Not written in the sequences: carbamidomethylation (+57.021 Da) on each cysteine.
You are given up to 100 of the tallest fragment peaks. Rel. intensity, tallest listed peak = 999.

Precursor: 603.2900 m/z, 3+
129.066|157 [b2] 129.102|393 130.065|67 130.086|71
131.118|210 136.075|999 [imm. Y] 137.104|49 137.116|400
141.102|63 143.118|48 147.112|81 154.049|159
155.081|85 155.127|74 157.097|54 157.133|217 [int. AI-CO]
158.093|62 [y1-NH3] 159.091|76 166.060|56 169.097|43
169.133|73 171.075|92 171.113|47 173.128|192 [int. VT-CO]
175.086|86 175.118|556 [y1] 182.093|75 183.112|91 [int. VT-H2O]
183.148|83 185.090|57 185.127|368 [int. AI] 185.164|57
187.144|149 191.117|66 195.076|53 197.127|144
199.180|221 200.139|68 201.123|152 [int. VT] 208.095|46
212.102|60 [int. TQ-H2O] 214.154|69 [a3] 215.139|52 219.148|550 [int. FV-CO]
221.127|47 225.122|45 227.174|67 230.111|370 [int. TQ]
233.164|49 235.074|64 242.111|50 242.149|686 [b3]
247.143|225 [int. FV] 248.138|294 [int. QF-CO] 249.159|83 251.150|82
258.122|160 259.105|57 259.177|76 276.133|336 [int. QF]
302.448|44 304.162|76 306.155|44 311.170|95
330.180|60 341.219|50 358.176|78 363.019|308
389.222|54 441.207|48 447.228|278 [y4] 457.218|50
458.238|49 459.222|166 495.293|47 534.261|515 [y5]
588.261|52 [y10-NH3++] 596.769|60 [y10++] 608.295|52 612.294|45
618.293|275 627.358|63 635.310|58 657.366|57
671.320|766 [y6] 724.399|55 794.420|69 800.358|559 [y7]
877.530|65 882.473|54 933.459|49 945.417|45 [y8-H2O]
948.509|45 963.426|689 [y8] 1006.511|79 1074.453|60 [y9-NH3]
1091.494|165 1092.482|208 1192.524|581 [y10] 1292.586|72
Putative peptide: GAIQFVTQYQ(+0.98)HSSGQR
Confidence: strong
PTMs: deamidation on Q10
Chemical formula: C78H118N24O26
Calculated mass: 1806.8649 Da
Precursor mass error: -9.2 ppm
Protein match: Protein transport protein Sec23A (SEC23A, Q15436)
Organism: Homo sapiens

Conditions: This sample is of Homo sapiens origin. Recorded for this sample: material: eutopic endometrial stromal cells; clinical group: control (no endometriosis); method: SILAC spike-in standard, Q Exactive LC-MS/MS. enzyme=trypsin. The fragments were produced by HCD.